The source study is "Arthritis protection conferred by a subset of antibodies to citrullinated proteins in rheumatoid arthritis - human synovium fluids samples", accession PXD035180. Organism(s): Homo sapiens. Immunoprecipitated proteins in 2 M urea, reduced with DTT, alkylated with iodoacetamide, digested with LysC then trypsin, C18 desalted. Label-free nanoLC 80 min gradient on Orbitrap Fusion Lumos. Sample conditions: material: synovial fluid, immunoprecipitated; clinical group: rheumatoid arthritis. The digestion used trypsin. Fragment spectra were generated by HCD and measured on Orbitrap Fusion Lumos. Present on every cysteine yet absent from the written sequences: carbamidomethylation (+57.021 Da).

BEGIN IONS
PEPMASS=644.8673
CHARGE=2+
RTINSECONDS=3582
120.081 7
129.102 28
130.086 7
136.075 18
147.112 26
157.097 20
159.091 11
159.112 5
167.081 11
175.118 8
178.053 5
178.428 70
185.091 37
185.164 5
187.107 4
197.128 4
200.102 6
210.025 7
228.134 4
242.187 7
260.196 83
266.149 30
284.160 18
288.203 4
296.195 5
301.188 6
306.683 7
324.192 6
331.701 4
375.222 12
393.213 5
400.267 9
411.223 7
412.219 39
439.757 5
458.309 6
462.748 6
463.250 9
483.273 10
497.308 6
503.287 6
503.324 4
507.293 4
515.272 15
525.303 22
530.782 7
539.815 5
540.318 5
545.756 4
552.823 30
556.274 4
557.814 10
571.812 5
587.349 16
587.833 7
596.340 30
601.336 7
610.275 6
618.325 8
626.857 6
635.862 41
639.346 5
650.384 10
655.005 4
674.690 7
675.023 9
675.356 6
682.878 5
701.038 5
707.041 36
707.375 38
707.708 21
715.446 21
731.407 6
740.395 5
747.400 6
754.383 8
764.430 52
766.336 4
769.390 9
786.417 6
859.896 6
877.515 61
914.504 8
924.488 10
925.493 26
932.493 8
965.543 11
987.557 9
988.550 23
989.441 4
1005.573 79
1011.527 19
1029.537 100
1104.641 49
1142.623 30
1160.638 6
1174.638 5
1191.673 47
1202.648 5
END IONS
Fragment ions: 147.112 -> y1 +K | 260.196 -> y2 +L | 375.222 -> y3 +D | 503.324 -> y4 +K | 650.384 -> y5 +F | 764.430 -> y6 +N | 877.515 -> y7 +I | 1005.573 -> y8 +Q | 503.287 -> y8 2+ | 1104.641 -> y9 +V | 552.823 -> y9 2+ | 1191.673 -> y10 +S | 596.340 -> y10 2+ | 185.091 -> b2 +PS | 284.160 -> b3 +V | 412.219 -> b4 +Q | 525.303 -> b5 +I | 639.346 -> b6 +N | 786.417 -> b7 +F | 914.504 -> b8 +K | 1029.537 -> b9 +D | 515.272 -> b9 2+ | 1142.623 -> b10 +L | 571.812 -> b10 2+ | 129.102 -> y1-H2O | 130.086 -> y1-NH3 | 242.187 -> y2-H2O | 747.400 -> y6-NH3 | 987.557 -> y8-H2O | 988.550 -> y8-NH3 | 1174.638 -> y10-NH3 | 587.833 -> y10-NH3 2+ | 167.081 -> b2-H2O | 266.149 -> b3-H2O | 507.293 -> b5-H2O | 769.390 -> b7-NH3 | 1011.527 -> b9-H2O | 157.097 -> a2 | 497.308 -> a5 | 635.862 -> precursor-H2O 2+ | 159.112 -> internal SV-CO | 187.107 -> internal SV | 228.134 -> internal VQ | 120.081 -> F immonium
Potential peptides:
  PSVQINFKDLK, probability 0.99
Calculated monoisotopic mass: 1287.7187 Da
Precursor mass error: +1.1 ppm
Bonds covered: 10 of 10
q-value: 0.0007
Protein: Apolipoprotein B-100 (APOB, P04114)
Protein's organism: Homo sapiens
Cleavage: one end was not made by the enzyme
Stretches of unproven order: none